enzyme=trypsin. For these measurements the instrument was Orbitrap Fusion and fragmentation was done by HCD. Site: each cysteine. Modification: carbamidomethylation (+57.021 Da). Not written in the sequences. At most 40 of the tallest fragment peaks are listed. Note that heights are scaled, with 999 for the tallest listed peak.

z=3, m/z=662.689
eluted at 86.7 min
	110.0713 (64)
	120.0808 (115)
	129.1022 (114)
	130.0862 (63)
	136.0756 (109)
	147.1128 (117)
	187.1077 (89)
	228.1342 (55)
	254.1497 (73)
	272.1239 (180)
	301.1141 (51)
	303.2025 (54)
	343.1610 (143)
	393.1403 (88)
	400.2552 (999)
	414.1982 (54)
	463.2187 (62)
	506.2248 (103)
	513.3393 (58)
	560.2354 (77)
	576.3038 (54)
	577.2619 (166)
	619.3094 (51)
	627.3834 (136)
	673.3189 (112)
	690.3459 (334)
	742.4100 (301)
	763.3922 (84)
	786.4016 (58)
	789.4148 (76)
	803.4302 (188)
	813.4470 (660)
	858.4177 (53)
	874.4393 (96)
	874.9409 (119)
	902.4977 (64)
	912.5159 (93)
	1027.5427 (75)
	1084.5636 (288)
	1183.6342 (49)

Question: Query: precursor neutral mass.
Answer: Using (m/z − 1.00728) × 3, the mass is 1985.045 Da.

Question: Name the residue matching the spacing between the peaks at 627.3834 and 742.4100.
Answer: Spacing 115.0266 -> aspartate (D), residue mass 115.0269.

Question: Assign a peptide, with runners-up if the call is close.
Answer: INDYLALVGDVADNIPGVK
Estimated confidence: near certain, 99%

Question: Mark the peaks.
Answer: [(129.1022, "y1-H2O+"), (130.0862, "y1-NH3+"), (136.0756, "immonium Y"), (147.1128, "y1+"), (228.1342, "b2+"), (254.1497, "int. PGV"), (272.1239, "int. VGD"), (301.1141, "int. ADN"), (303.2025, "y3+"), (343.1610, "b3+"), (393.1403, "int. NDY"), (400.2552, "y4+"), (414.1982, "int. ADNI"), (463.2187, "int. DYLA"), (506.2248, "b4+"), (513.3393, "y5+"), (619.3094, "b5+"), (627.3834, "y6+"), (673.3189, "b6-NH3+"), (690.3459, "b6+"), (742.4100, "y7+"), (786.4016, "b7-NH3+"), (803.4302, "b7+"), (813.4470, "y8+"), (902.4977, "b8+"), (912.5159, "y9+"), (1027.5427, "y10+"), (1084.5636, "y11+"), (1183.6342, "y12+")]